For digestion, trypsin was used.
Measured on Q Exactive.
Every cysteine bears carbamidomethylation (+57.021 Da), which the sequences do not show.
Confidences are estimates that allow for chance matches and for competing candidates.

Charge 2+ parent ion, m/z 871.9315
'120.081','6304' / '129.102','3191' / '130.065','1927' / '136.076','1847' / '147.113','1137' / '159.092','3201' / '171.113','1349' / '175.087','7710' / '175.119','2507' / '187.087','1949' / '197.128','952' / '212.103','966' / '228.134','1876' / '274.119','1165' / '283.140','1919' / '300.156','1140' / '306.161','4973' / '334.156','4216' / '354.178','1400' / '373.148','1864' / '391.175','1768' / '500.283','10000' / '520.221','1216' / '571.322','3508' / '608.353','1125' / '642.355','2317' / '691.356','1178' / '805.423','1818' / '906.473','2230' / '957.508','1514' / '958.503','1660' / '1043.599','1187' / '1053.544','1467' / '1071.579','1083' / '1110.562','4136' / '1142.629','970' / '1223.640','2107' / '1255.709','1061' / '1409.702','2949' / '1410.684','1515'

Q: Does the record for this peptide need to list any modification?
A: No.

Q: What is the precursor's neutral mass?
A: First m/z − 1.00728, then × 2: 1741.848 Da.

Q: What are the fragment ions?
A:
147.113: y1 +K
500.283: y5
571.322: y6 +A
642.355: y7 +A
805.423: y8 +Y
906.473: y9 +T
1053.544: y10 +F
1110.562: y11 +G
1223.640: y12 +L
1409.702: y14 +GE
334.156: b2 +FW
391.175: b3 +G
520.221: b4 +E
129.102: y1-H2O
306.161: a2
171.113: internal LG
212.103: internal PN
283.140: internal APN
300.156: internal GEL
354.178: internal AAPN
120.081: Imm-F
136.076: Imm-Y
159.092: Imm-W

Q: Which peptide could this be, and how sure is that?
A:
1. FWGELGFTYAAPNAAK: 99%

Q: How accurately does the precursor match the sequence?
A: Calculated m/z: 871.9305; error: +1.2 ppm.

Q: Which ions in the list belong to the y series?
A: y1, y5, y6, y7, y8, y9, y10, y11, y12 and y14.